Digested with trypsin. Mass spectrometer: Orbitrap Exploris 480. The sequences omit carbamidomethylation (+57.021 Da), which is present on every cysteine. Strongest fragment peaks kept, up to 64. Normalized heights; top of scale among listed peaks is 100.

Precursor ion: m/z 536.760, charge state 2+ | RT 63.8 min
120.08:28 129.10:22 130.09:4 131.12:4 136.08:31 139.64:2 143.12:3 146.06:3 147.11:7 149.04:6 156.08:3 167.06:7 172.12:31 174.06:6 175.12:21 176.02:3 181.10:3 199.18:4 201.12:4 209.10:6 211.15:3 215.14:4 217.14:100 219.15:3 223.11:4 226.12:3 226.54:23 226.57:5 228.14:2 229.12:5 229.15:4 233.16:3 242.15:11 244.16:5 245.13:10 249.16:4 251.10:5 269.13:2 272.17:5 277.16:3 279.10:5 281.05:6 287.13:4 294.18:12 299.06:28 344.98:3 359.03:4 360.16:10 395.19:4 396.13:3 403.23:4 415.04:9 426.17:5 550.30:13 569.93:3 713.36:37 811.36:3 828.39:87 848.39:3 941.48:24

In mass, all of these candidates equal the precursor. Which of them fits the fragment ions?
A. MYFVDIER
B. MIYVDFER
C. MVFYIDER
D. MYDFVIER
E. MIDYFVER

E - MIDYFVER. For the b and y ions, the match counts are 2 for A, 4 for B, 2 for C, 2 for D and 8 for E.

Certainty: 0.99
Interpreted peaks:
175.12 → y1
403.23 → y3
550.30 → y4
713.36 → y5
828.39 → y6
941.48 → y7
245.13 → b2
360.16 → b3
287.13 → y2-NH3
811.36 → y6-NH3
217.14 → a2
201.12 → int(ID-CO)
229.12 → int(ID)
251.10 → int(DY-CO)
279.10 → int(DY)
426.17 → int(DYF)
120.08 → imm. F
136.08 → imm. Y